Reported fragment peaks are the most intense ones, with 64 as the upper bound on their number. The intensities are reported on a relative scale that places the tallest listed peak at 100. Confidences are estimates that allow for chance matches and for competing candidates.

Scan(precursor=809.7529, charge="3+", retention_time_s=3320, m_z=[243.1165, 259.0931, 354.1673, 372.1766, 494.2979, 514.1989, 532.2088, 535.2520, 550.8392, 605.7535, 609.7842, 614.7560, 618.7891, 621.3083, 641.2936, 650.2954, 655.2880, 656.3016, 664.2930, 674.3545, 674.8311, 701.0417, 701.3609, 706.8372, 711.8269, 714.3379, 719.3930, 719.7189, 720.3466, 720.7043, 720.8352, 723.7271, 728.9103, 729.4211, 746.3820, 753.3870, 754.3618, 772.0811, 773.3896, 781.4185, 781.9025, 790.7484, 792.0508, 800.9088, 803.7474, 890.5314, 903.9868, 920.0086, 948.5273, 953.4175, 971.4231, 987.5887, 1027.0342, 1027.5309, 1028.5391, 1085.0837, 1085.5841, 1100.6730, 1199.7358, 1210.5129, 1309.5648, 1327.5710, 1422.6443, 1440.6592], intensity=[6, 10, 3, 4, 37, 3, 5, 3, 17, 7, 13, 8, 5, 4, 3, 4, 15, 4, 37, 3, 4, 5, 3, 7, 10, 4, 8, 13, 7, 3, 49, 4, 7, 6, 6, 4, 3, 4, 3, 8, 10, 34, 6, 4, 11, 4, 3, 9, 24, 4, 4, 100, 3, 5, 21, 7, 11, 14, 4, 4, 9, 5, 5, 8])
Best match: EELC[Carbamidomethyl]GPREPC[Carbamidomethyl]VLPFQLLLEK
Assignment confidence: 90%
Other contenders: none
PTMs: carbamidomethylation on C4 and carbamidomethylation on C10; Calculated mass: 2426.2338 Da; Residues the ladder does not order: P6-E8, P9-C10, F14-K20
Ion assignments: y8 at 987.59 | b12^2 at 720.84 | b11^2 at 664.29 | y8^2 at 494.30 | y16^2 at 948.53 | y17^2 at 1028.54 | y9^2 at 550.84 | b11-H2O^2 at 655.29 | y9 at 1100.67 | y18^2 13C at 1085.58 | precursor-H2O^3 at 803.75 | b2 at 259.09 | b12-H2O^2 at 711.83 | b11-H2O at 1309.56 | y15^2 at 920.01 | b10^2 at 614.76 | b12 at 1440.66 | y18^2 at 1085.08 | y12^2 at 728.91 | b10-H2O^2 at 605.75 | b11 at 1327.57 | b4 at 532.21 | b12-H2O at 1422.64 | b8 at 971.42 | y10 at 1199.74 | b10-H2O at 1210.51 | y7 at 890.53 | b3 at 372.18 | y18^3 at 723.73 | b8-H2O at 953.42 | b4-H2O at 514.20 | b3-H2O at 354.17

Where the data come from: Recorded for this sample: run type: standard. Fragmentation = HCD. Origin: chemical peptide synthesis.